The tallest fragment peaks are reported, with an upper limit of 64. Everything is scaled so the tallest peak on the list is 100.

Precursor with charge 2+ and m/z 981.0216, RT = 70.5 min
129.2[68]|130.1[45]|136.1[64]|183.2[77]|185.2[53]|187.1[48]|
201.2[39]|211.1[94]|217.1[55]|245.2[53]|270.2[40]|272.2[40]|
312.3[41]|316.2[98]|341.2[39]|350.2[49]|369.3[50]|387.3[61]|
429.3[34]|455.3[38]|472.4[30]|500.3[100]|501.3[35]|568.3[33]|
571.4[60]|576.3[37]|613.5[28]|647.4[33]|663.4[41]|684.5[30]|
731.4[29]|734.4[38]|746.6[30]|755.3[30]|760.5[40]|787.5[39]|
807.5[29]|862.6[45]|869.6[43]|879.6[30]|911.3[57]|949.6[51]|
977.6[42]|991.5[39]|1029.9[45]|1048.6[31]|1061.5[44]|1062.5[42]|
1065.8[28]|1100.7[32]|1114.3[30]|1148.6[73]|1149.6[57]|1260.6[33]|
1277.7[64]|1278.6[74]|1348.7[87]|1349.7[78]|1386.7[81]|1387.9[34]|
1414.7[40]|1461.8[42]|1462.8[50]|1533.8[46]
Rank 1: MLALALAESAQQASSQTLK
Match confidence: very high, 99%
Modifications: none | Monoisotopic mass: 1960.0299 Da | Precursor error: -0.7 ppm | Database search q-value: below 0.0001 | Protein match: Rho GTPase-activating protein 32 (Arhgap32, Q811P8) | Protein positions: 1044-1062 | Species: Mus musculus | Stretches of unproven order: M1-L2, A10-Q11, S15-K19
Interpreted peaks:
129.2  y1-H2O
217.1  a2
245.2  b2
316.2  b3
429.3  b4
500.3  b5
501.3  b5 13C
576.3  y5
613.5  b6
663.4  y6
684.5  b7
731.4  y14²⁺
734.4  y7
862.6  y8
1061.5  y10
1148.6  y11
1149.6  y11 13C
1277.7  y12
1348.7  y13
1349.7  y13 13C
1461.8  y14

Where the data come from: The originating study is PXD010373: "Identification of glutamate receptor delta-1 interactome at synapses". Sampled organism(s): Mus musculus. Sample conditions: strain: Swiss; material: brain synaptic membrane fraction; time: postnatal day 15; extract: immunoprecipitation, on-bead tryptic digest. The proteins had been digested by trypsin. Peptides were fragmented with HCD and the spectra were recorded on Orbitrap Fusion Lumos. Expect fragment mass errors of up to 0.5 m/z.